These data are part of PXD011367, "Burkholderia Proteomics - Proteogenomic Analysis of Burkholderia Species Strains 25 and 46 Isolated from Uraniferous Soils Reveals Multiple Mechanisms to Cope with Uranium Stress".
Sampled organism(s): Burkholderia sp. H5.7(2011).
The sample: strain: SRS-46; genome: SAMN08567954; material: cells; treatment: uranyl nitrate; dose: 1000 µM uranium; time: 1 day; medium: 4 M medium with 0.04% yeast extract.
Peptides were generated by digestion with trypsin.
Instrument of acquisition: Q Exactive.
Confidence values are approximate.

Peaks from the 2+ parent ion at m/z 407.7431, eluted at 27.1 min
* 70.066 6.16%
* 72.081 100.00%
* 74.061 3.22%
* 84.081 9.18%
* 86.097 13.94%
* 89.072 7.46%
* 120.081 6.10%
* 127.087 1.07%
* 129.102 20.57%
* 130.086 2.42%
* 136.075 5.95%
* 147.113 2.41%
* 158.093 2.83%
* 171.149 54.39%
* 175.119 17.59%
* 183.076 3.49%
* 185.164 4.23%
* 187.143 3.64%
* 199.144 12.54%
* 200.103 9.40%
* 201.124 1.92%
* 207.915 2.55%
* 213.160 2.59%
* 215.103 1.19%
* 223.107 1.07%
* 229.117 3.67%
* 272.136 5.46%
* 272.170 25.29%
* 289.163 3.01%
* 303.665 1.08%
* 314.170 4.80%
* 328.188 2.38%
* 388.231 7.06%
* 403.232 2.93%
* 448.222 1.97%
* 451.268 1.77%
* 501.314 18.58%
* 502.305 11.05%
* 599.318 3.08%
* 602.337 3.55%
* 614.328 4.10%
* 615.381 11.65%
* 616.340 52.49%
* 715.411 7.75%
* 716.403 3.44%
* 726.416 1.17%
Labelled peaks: Imm-V 72.08 | Imm-L/I 86.10 | y1-17 158.09 | a2 171.15 | y1 175.12 | int LV-28 185.16 | b2 199.14 | int DL-28 201.12 | int LV 213.16 | int VD 215.10 | int DL 229.12 | y2-17 272.14 | y2 289.16 | b3 314.17 | int VDL 328.19 | y3 388.23 | y4 501.31 | y5-17 599.32 | y5 616.34 | y6 715.41
Proposed peptide: VVDLVNR
How sure: 99%
Mods: none | Formula: C35H63N11O11 | Mass error: +1.0 ppm | Explained intensity: 68% | Bond coverage: 6 of 6 | Order taken from the database: none